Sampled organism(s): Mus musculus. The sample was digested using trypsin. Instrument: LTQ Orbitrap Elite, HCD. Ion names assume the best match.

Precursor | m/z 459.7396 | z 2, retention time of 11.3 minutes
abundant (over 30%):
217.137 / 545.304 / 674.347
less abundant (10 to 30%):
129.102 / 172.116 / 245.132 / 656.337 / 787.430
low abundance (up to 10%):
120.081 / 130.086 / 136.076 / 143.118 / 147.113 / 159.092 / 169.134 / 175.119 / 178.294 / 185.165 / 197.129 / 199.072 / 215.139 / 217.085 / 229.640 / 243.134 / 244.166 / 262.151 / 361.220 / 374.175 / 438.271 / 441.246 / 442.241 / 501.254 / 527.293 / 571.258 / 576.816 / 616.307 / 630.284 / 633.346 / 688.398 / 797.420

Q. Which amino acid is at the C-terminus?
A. R, arginine.

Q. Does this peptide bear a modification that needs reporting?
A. No, none to report.

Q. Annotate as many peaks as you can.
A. 175.119 is y1 +R; 262.151 is y2 +S; 361.220 is y3 +V; 229.640 is y4^2+ +P; 545.304 is y5 +S; 674.347 is y6 +E; 787.430 is y7 +L; 245.132 is b2 +ML; 374.175 is b3 +E; 441.246 is y4-NH3; 527.293 is y5-H2O; 656.337 is y6-H2O; 217.137 is a2; 169.134 is PV-CO internal; 197.129 is PV internal; 215.139 is LE-CO internal; 243.134 is LE internal

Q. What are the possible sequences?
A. MLESPVSR (99%)

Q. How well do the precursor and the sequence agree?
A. The calculated m/z equals 459.7393; accordingly, the error equals +0.6 ppm.

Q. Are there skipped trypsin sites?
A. No missed sites.